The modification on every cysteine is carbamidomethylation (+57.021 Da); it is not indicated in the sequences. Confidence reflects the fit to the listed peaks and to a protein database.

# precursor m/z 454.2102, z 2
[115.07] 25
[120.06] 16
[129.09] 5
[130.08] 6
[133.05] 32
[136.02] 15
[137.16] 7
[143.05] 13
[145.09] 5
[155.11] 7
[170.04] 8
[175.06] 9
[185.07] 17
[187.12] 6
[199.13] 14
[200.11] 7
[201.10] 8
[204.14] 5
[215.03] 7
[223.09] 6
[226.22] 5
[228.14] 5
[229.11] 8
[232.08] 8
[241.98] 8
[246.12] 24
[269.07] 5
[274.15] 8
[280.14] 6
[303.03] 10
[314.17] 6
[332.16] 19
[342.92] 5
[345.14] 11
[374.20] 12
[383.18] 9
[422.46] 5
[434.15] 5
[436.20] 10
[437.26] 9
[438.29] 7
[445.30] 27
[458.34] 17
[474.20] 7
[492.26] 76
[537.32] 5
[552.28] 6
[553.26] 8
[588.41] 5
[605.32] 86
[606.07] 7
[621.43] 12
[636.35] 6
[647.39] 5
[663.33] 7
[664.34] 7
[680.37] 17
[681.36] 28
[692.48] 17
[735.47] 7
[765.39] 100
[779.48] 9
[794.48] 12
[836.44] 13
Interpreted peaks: 185.07 (y1 +R[Label:13C(6)15N(4)]), 332.16 (y2 +F), 492.26 (y3 +C), 605.32 (y4 +L), 765.39 (y5 +C), 383.18 (y5 2+), 836.44 (y6 +A), 143.05 (b2 +AA), 303.03 (b3 +C), 314.17 (y2-H2O), 474.20 (y3-H2O), 115.07 (a2), 445.30 (prec-H2O 2+), 120.06 (immonium F)
Leading candidate: AACLCFR[Label:13C(6)15N(4)] (0.99)
PTMs: a heavy SILAC label on R7 | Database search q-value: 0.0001 | Precursor neutral mass: 906.406 Da | Residues the ladder does not order: none

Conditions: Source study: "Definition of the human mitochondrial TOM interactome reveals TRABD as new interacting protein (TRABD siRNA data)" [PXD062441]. The sample material stems from Homo sapiens. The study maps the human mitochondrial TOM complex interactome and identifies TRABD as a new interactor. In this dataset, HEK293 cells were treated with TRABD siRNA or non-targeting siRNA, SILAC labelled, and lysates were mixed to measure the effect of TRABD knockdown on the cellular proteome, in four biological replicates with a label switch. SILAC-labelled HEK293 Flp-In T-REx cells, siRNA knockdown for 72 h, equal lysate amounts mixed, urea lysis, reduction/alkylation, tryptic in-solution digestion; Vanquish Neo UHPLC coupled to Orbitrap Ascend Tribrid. The sample: strain: HEK293 Flp-In T-REx; material: whole cell lysate; medium: SILAC DMEM high glucose with 10% dialyzed FBS; time: 72 h after siRNA transfection; silac mix: TRABD siRNA versus non-targeting siRNA. Proteins were digested with trypsin. Mass spectrometer Orbitrap Ascend, fragmentation HCD. The fragment scans are low resolution (about ±0.5 m/z).